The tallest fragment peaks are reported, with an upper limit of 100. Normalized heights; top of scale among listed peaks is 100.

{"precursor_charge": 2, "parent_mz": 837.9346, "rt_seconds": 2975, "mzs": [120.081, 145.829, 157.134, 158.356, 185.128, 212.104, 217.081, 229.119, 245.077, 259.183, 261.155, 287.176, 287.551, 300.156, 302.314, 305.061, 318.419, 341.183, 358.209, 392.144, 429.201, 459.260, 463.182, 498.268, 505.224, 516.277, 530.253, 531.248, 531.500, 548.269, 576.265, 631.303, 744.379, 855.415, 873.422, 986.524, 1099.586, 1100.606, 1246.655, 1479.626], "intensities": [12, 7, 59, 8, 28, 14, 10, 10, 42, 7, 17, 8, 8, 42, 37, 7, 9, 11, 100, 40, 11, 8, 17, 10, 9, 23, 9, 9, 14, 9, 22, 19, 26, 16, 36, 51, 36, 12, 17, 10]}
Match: AIDEFLIELDGTPNK
P(correct): 0.99
Modified residues: none | Calculated mass: 1673.8512 Da | Precursor error: +2.0 ppm | Explained intensity: 80% | Backbone bonds with an ion: 12 of 14 | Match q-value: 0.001 | Source protein: phosphopyruvate hydratase (G6F51_003709, A0A9P6YH71) | Residues: 90-104 | Protein's organism: Rhizopus oryzae | Order not fixed by the main ion series: A1-I2, N14-K15
Fragment matches:
358.21 → y3
157.13 → a2
986.52 → y9
245.08 → internal DE
300.16 → b3
392.14 → internal DEF
873.42 → y8
1099.59 → y10
185.13 → b2
744.38 → y7
516.28 → y5
576.27 → b5
631.30 → y6
261.16 → y2
1246.66 → y11
855.42 → y8-H2O
212.10 → internal PN
120.08 → immonium F
429.20 → b4
341.18 → y3-NH3
498.27 → y5-H2O
229.12 → internal ID
217.08 → internal DE-CO
548.27 → a5
459.26 → y4

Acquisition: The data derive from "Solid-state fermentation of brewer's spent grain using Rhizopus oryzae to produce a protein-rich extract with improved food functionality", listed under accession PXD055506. Species in the dataset: Hordeum vulgare and Rhizopus arrhizus. The sample: treatment: solid-state fermentation with Rhizopus oryzae; material: brewer's spent grain. Digestion protease: trypsin. Spectra were recorded on Q Exactive HF using HCD fragmentation.